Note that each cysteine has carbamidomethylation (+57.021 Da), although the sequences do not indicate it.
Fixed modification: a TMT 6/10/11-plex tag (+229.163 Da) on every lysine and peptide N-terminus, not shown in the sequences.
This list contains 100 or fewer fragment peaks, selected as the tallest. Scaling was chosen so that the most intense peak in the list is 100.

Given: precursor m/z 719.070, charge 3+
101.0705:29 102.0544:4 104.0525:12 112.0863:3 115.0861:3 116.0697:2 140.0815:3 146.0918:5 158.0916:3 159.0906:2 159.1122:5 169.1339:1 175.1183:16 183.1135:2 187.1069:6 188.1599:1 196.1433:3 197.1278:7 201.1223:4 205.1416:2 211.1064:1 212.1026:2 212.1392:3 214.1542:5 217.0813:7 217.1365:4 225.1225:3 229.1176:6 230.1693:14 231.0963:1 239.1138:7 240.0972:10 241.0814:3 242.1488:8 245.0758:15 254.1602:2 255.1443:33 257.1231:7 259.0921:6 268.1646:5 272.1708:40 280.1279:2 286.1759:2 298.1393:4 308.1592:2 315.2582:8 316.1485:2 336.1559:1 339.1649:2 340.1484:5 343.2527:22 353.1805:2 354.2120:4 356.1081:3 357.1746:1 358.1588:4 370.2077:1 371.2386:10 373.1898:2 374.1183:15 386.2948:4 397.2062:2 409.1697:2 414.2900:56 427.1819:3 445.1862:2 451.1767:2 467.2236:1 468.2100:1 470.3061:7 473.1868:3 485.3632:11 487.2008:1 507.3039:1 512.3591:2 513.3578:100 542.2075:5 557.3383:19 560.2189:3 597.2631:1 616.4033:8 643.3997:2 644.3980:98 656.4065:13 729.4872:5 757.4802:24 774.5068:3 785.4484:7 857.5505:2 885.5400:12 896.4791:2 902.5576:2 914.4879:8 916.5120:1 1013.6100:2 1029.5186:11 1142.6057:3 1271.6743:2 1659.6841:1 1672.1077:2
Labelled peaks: y1 +R at 175.1183 | y2 +P at 272.1708 | y3 +V at 371.2386 | y4 +V at 470.3061 | y5 +S at 557.3383 | y6 +V at 656.4065 | y7 +E at 785.4484 | y8 +E at 914.4879 | y9 +D at 1029.5186 | y10 +I at 1142.6057 | b1 +L at 343.2527 | b2 +A at 414.2900 | b3 +V at 513.3578 | b4 +M at 644.3980 | b5 +I at 757.4802 | b6 +Q at 885.5400 | y1-NH3 at 158.0916 | y2-H2O at 254.1602 | y2-NH3 at 255.1443 | y3-NH3 at 354.2120 | y8-H2O at 896.4791 | a1 at 315.2582 | a2 at 386.2948 | a3 at 485.3632 | a4 at 616.4033 | a5 at 729.4872 | a6 at 857.5505 | int(VS-CO) at 159.1122 | int(VP-CO) at 169.1339 | int(VS) at 187.1069 | int(VP) at 197.1278 | int(ID-CO) at 201.1223 | int(IQ-CO) at 214.1542 | int(DE-CO) at 217.0813 | int(ID) at 229.1176 | int(EE-CO) at 231.0963 | int(EE-H2O) at 241.0814 | int(IQ) at 242.1488 | int(DE) at 245.0758 | int(QQ) at 257.1231 | int(EE) at 259.0921 | int(VSV-H2O) at 268.1646 | int(VSV) at 286.1759 | int(EVS-H2O) at 298.1393 | int(EVS) at 316.1485 | int(IDE-H2O) at 340.1484 | int(DEE-H2O) at 356.1081 | int(QID) at 357.1746 | int(IDE) at 358.1588 | int(IQQ) at 370.2077 | int(MIQ) at 373.1898 | int(DEE) at 374.1183 | int(EEVS) at 445.1862 | int(DEEV) at 473.1868 | int(IDEE) at 487.2008 | imm. Q at 101.0705 | imm. E at 102.0544 | imm. M at 104.0525 | imm. R-NH3 at 112.0863 | cleaved tag at 230.1693
Leading candidate: LAVMIQQIDEEVSVVPR
Conf.: 99%
Mods: only the fixed ones | Calculated monoisotopic mass: 2154.1921 Da | Intensity explained: 87% | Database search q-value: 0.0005 | Source protein: Radial spoke head protein 9 homolog (RSPH9, A0A671WX49) | Species: Sparus aurata | Measured neutral mass: 2154.188 Da | Stretches of unproven order: none

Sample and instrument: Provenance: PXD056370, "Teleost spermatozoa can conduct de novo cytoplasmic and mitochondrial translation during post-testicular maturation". Organism: Sparus aurata. Peptides were generated by digestion with trypsin. Method used for fragmentation: HCD.